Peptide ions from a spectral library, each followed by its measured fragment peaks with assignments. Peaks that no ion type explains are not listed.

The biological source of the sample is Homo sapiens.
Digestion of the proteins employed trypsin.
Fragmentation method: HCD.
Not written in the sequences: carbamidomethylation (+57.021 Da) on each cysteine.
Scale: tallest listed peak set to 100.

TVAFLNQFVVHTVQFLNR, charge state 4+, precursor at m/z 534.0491
- 110.072|21 [immonium H]
- 120.081|69 [immonium F]
- 173.129|100 [a2]
- 175.120|9 [y1]
- 191.118|28 [int. AF-CO]
- 201.124|40 [b2]
- 209.141|3 [int. VH-CO]
- 219.114|21 [int. AF]
- 219.149|8 [int. FV-CO]
- 228.135|6 [int. LN]
- 233.166|8 [int. FL-CO]
- 237.135|16 [int. VH]
- 239.115|8 [int. HT]
- 243.110|7 [int. NQ]
- 247.145|8 [int. FV]
- 261.160|4 [int. FL]
- 272.136|5 [y2-NH3]
- 272.161|29 [b3]
- 289.163|11 [y2]
- 332.197|6 [int. AFL]
- 336.204|7 [int. VVH]
- 338.183|5 [int. VHT]
- 356.195|3 [int. LNQ]
- 375.204|6 [int. FLN]
- 390.178|4 [int. NQF]
- 391.235|10 [a4]
- 401.220|5 [b4-H2O]
- 402.249|13 [y3]
- 419.231|17 [b4]
- 437.252|3 [int. VVHT]
- 498.774|24 [y8-H2O 2+]
- 507.780|26 [y8 2+]
- 514.305|5 [b5-H2O]
- 532.313|5 [b5]
- 548.308|9 [y9-H2O 2+]
- 549.316|24 [y4]
- 557.317|8 [y9 2+]
- 597.842|4 [y10-H2O 2+]
- 606.848|9 [y10 2+]
- 660.346|5 [y5-NH3]
- 671.378|3 [y11-H2O 2+]
- 671.876|3 [y11-H2O 2+ M+1]
- 677.375|20 [y5]
- 680.382|10 [y11 2+]
- 735.901|6 [y12-NH3 2+]
- 776.443|19 [y6]
- 801.434|3 [y13 2+]
- 859.480|3 [y7-H2O]
- 860.471|4 [y7-NH3]
- 877.492|36 [y7]
- 1014.552|19 [y8]
- 1113.621|9 [y9]
Reliability: 90%

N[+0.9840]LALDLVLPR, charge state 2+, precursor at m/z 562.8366
- 157.134|10 [int. LA-CO]
- 158.093|1 [y1-NH3]
- 175.119|9 [y1]
- 185.128|7 [int. LA]
- 185.164|1 [int. LV-CO]
- 201.123|72 [a2]
- 211.108|4 [b2-H2O]
- 213.160|1 [int. LV]
- 229.118|59 [b2]
- 255.147|14 [y2-NH3]
- 272.172|27 [y2]
- 282.144|4 [b3-H2O]
- 300.155|38 [b3]
- 328.186|4 [int. DLV]
- 342.202|3 [int. LDL]
- 368.227|6 [y3-NH3]
- 385.255|29 [y3]
- 413.237|7 [b4]
- 441.272|2 [int. LDLV]
- 484.323|35 [y4]
- 510.251|3 [b5-H2O]
- 528.267|5 [b5]
- 597.408|64 [y5]
- 613.355|1 [a6]
- 623.340|1 [b6-H2O]
- 641.351|4 [b6]
- 694.427|2 [y6-H2O]
- 695.409|2 [y6-NH3]
- 712.435|100 [y6]
- 740.417|1 [b7]
- 825.518|64 [y7]
- 896.555|91 [y8]
Reliability: 99%